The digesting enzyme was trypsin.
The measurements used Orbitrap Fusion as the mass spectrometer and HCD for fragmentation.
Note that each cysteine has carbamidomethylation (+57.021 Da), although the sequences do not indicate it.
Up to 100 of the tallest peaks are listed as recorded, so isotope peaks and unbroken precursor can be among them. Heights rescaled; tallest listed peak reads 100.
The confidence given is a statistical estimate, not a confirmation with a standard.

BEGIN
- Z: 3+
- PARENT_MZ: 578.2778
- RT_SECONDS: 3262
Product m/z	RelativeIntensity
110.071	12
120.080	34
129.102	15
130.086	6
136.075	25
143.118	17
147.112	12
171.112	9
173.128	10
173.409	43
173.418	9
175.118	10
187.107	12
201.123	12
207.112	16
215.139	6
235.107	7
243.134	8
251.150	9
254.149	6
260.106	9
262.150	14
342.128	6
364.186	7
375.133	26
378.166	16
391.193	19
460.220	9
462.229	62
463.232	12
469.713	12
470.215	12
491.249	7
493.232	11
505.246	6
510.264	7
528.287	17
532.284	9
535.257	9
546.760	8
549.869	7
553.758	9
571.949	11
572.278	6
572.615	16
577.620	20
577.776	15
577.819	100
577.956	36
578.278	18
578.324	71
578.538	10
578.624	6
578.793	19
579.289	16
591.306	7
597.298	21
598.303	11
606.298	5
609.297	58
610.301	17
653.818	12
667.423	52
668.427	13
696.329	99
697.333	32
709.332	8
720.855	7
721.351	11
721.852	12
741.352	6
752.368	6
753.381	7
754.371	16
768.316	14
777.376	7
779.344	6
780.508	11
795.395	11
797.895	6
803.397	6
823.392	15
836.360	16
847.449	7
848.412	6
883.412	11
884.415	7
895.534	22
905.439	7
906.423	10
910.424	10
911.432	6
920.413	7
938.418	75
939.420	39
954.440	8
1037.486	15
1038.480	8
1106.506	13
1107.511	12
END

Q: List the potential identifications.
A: AVTHTSPEDVSFAESR
Match confidence: 99%

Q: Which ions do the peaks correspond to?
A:
696.329 y6
938.418 b9
462.229 y4
609.297 y5
939.420 b9 isotope
120.080 F immonium
697.333 y6 isotope
597.298 b6
391.193 y3
578.278 parent+++
143.118 a2
610.301 y5 isotope
207.112 int. SF-CO
823.392 b8
1037.486 b10
262.150 y2
1106.506 b11-H2O
469.713 b9++
463.232 y4 isotope
187.107 int. VS
1107.511 b11-H2O isotope
201.123 int. VT
110.071 H immonium
470.215 b9++ isotope
795.395 y7
598.303 b6 isotope
910.424 y8
173.128 int. VT-CO
175.118 y1
171.112 b2
553.758 b11-H2O++
920.413 b9-H2O
510.264 b5
235.107 int. SF
342.128 int. PED
254.149 b3-H2O
911.432 y8 isotope

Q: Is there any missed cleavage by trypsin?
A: No missed sites.

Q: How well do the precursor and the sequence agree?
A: The calculated m/z comes out at 578.2761, for an error of +3.0 ppm.

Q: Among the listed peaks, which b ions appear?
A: b2, b5, b6, b8, b9 and b10.

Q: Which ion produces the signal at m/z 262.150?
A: Identity of m/z 262.150: y2 - the last 2 residues (SR), charge 1+.